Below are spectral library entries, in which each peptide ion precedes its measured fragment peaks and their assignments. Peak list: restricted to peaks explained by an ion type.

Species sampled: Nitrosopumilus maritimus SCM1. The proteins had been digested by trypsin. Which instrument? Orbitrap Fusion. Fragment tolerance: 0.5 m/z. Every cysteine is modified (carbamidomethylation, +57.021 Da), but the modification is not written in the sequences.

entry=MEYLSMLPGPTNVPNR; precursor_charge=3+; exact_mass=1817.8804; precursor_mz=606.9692
175.11;6 y1
233.17;13 a2
261.12;20 b2
369.26;6 y3-NH3
386.27;47 y3
387.34;11 y3 isotope
399.27;33 y7(2+)
406.22;4 b3-H2O
424.23;18 b3
425.17;4 b3 isotope
427.76;5 y8(2+)
467.30;21 y4-H2O or y9-H2O(2+)
476.28;100 y9(2+)
485.28;10 y4
532.84;8 y10(2+)
537.28;4 b4
599.29;26 y5
600.41;5 y5 isotope
624.25;20 b5
625.28;5 b5 isotope
700.41;17 y6
701.44;7 y6 isotope
737.34;16 b6-H2O
738.27;5 b6-H2O isotope
755.36;11 b6
756.36;5 b6 isotope
797.47;31 y7
798.51;17 y7 isotope
854.47;43 y8
855.47;23 y8 isotope
868.45;5 b7
933.51;12 y9-H2O
934.51;8 y9-H2O isotope
951.56;80 y9
952.56;39 y9 isotope
END
ID confidence: 99%